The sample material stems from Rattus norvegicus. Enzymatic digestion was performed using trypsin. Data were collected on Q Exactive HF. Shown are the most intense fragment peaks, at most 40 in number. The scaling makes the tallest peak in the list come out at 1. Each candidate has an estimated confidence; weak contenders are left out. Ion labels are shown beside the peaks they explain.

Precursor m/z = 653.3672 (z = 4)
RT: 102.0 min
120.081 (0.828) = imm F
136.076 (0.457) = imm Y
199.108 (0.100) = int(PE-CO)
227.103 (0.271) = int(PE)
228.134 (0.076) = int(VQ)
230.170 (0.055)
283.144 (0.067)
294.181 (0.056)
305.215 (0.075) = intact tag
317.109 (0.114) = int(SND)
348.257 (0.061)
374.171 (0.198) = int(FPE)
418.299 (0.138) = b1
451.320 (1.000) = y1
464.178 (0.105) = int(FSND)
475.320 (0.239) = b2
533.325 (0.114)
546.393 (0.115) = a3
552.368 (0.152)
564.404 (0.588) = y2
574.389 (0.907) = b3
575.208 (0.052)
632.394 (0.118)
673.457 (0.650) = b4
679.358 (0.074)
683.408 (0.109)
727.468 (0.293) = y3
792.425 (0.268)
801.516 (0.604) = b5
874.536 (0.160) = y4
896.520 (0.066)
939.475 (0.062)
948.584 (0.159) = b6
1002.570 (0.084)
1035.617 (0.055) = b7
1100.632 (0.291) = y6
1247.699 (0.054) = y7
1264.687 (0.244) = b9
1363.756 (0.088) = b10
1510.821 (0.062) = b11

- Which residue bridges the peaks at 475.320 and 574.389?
  The spacing of 99.069 matches valine (V), whose residue mass is 99.068.

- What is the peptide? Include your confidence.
  [TMTpro]-IGVVQFSNDVFPEFYLK[TMTpro]
Confidence: high, 99%

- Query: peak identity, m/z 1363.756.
  That's b10 at m/z 1363.756, in other words the first 10 residues (IGVVQFSNDV), charge 1+.

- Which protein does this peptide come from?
  Collagen alpha-3(VI) chain (Col6a3, A0A8I6AHL9), residues 1473 to 1489 (not unique: other genes encoding it, 1).